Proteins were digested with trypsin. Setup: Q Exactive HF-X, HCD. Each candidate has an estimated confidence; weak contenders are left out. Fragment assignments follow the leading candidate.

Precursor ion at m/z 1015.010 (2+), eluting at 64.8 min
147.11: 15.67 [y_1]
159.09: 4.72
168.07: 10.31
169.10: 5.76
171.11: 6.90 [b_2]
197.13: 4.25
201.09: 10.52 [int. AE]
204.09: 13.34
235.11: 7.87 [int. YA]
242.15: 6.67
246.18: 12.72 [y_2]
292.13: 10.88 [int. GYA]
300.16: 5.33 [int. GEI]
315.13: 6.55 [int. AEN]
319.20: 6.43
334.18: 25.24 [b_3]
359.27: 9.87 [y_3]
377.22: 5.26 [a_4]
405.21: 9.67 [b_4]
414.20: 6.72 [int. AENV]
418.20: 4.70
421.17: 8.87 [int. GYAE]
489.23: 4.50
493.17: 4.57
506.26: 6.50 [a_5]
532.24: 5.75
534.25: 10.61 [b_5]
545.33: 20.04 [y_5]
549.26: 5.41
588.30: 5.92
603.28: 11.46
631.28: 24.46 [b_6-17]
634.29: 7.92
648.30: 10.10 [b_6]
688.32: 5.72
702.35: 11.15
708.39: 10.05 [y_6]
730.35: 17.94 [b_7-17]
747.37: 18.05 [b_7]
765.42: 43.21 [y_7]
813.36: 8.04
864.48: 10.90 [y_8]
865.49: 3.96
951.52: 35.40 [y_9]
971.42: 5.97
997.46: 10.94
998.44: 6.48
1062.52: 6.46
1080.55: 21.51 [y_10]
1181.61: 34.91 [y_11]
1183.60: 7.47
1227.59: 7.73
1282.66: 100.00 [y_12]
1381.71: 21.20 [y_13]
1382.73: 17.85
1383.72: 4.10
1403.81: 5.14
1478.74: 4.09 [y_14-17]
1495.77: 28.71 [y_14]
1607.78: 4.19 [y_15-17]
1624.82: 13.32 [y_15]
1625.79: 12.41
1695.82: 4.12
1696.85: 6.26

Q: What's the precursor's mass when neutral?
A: Applying (m/z − 1.00728) × 2 yields 2028.005 Da.

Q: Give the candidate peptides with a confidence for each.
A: LGYAENVTTESVGYGEIVK, 0.99

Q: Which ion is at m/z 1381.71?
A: At m/z 1381.71: y_13, corresponding to the last 13 residues (VTTESVGYGEIVK), charge 1+.

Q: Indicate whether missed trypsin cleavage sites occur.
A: No missed cleavages.